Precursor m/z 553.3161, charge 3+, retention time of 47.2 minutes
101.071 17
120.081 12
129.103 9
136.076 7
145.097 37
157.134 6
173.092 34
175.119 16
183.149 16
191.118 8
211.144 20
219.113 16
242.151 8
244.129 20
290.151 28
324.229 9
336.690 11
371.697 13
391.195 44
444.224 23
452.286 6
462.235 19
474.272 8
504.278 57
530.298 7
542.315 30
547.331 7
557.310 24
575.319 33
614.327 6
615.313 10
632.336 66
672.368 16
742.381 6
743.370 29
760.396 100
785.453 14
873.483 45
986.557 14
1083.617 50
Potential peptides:
1) TAAFALPLIQQLSER 0.99
Calculated monoisotopic mass: 1656.9199 Da; Precursor mass error: +4.0 ppm; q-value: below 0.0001; Protein: DEAD-box ATP-dependent RNA helicase RhpA (Amuc_0015, B2UL73); Location: 55-69; Protein's organism: Akkermansia muciniphila
Peaks accounted for: y(6) at 760.396; y(5) at 632.336; y(4) at 504.278; y(9) at 1083.617; y(7) at 873.483; b(4) at 391.195; a(2) at 145.097; b(2) at 173.092; b(6) at 575.319; y(9)++ at 542.315; y(6)-NH3 at 743.370; internal-AAF at 290.151; b(6)-H2O at 557.310; b(5)-H2O at 444.224; internal-LP at 211.144; b(3) at 244.129; b(5) at 462.235; imm(Q) at 101.071; b(7) at 672.368; internal-LP-CO at 183.149; internal-AF at 219.113; y(1) at 175.119; b(8) at 785.453; y(8) at 986.557; y(6)-H2O++ at 371.697; imm(F) at 120.081; y(5)-NH3 at 615.313; internal-LPL at 324.229; internal-AF-CO at 191.118; internal-IQ at 242.151; y(5)-H2O at 614.327; y(6)-H2O at 742.381; internal-PLIQ at 452.286

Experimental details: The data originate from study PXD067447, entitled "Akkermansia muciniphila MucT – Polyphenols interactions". Sampled organism(s): Akkermansia muciniphila ATCC BAA-835. Sample conditions: strain: MucT (ATCC BAA-835); material: cells; medium: basal medium; treatment: vehicle control; time: 12 h. Protein cleavage by trypsin. Spectra from Orbitrap Exploris 480, fragmentation method HCD.